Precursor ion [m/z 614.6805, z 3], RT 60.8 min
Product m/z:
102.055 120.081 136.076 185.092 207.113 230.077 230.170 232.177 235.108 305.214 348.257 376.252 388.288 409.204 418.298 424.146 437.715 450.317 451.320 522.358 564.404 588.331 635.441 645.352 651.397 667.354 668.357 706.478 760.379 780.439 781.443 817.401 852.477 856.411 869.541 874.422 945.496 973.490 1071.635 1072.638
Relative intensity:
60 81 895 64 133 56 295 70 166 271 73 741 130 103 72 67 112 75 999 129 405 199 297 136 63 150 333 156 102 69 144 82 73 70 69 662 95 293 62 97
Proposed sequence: (tmtpro)-APDGN(deam)GGVYAALK(tmtpro)
Confidence: firm
Molecular formula: C70[13C]14H134N16[15N]4O25; Precursor mass error: +0.9 ppm; Backbone bonds with an ion: 11 of 12; Neutral mass: 1841.020 Da; Residues the ladder does not order: P2-D3
Ions assigned:
mz,ion
451.320,y1+
564.404,y2+
635.441,y3+
706.478,y4+
869.541,y5+
376.252,b1+
588.331,b3+
645.352,b4+
760.379,b5+
817.401,b6+
874.422,b7+
973.490,b8+
856.411,b7-H2O+
348.257,a1+
945.496,a8+
207.113,internal YA-CO
230.077,internal GN(deam)G
235.108,internal YA
136.076,immonium Y
305.214,whole tag

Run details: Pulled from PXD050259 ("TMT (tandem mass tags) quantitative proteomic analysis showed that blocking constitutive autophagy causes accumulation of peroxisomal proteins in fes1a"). Sample species: Arabidopsis thaliana. Sample details: material: seedlings; medium: MS solid medium. The digestion used trypsin. How were the spectra acquired? On Q Exactive HF, using HCD.